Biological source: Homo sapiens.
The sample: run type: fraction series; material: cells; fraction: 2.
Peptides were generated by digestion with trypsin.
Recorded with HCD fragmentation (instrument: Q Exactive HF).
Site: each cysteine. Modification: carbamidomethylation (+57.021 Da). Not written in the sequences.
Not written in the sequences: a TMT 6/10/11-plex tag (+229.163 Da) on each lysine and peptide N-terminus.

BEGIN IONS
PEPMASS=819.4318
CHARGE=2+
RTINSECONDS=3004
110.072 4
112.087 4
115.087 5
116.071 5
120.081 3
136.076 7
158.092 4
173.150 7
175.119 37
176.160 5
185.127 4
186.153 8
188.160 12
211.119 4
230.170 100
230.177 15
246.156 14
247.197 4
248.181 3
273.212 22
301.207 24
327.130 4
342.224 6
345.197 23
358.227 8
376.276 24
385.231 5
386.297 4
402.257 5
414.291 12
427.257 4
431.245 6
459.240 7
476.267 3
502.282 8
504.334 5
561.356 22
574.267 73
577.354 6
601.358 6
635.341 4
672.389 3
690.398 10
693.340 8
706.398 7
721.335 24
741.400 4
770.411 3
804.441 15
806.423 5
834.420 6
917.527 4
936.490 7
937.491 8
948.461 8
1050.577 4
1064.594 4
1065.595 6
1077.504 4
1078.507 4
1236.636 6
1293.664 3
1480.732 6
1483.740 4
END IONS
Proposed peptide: DNDFLNEGQK (low) / DNDFINEGQK (very low)
Fragment annotation, taking the likeliest candidate: imm F = 120.081 | intact tag = 230.170 | b1 = 345.197 | y1 = 376.276 | a2 = 431.245 | b2 = 459.240 | y2 = 504.334 | y3 = 561.356 | b3 = 574.267 | y4-H2O = 672.389 | y4 = 690.398 | a4 = 693.340 | b4 = 721.335 | y5 = 804.441 | a5 = 806.423 | b5 = 834.420 | y6 = 917.527 | b6 = 948.461 | y7 = 1064.594 | b7 = 1077.504 | b7 isotope = 1078.507 | y9 = 1293.664